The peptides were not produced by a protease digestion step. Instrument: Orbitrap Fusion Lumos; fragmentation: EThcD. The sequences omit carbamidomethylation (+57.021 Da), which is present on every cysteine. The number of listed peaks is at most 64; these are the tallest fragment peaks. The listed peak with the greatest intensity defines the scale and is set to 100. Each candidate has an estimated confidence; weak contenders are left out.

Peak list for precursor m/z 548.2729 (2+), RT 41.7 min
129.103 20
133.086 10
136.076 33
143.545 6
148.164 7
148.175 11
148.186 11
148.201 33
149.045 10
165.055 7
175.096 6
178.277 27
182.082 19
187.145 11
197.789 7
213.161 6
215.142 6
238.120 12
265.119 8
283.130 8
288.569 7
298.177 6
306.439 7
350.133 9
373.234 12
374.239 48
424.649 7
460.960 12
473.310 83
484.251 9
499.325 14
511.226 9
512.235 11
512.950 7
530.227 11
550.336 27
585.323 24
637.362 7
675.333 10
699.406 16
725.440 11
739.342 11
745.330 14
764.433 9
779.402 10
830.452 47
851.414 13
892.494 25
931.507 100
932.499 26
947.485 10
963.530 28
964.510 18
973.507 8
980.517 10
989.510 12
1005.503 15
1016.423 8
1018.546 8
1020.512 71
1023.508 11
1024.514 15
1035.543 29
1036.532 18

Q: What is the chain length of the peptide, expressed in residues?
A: 9 residues long.

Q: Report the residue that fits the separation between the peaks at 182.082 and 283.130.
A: Here the gap is 101.048, a match for threonine (T) with its residue mass of 101.048.

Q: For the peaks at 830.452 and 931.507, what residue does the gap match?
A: For a gap of 101.055, the match is threonine (T), with residue mass 101.048.

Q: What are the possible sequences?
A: EVKVEPMTY
Estimated confidence: 0.99
Not ruled out: none close

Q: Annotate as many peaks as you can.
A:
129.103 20 ?
133.086 10 ?
136.076 33 imm(Y)
143.545 6 ?
148.164 7 ?
148.175 11 ?
148.186 11 ?
148.201 33 ?
149.045 10 ?
165.055 7 ?
175.096 6 ?
178.277 27 ?
182.082 19 y1
187.145 11 ?
197.789 7 ?
213.161 6 ?
215.142 6 ?
238.120 12 ?
265.119 8 y2-H2O
283.130 8 y2
288.569 7 ?
298.177 6 ?
306.439 7 ?
350.133 9 ?
373.234 12 c3-H
374.239 48 c3
424.649 7 ?
460.960 12 ?
473.310 83 c4
484.251 9 ?
499.325 14 ?
511.226 9 y4
512.235 11 ?
512.950 7 ?
530.227 11 ?
550.336 27 ?
585.323 24 b5
637.362 7 ?
675.333 10 ?
699.406 16 c6
725.440 11 ?
739.342 11 y6
745.330 14 ?
764.433 9 ?
779.402 10 ?
830.452 47 c7
851.414 13 z7
892.494 25 ?
931.507 100 c8
932.499 26 ?
947.485 10 ?
963.530 28 ?
964.510 18 ?
973.507 8 ?
980.517 10 ?
989.510 12 ?
1005.503 15 ?
1016.423 8 ?
1018.546 8 ?
1020.512 71 ?
1023.508 11 ?
1024.514 15 ?
1035.543 29 ?
1036.532 18 ?

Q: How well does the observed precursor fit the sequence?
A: By calculation the m/z is 548.2732, which means an error of -0.5 ppm.

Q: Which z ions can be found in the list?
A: z7.

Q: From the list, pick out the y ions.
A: y1, y2, y4 and y6.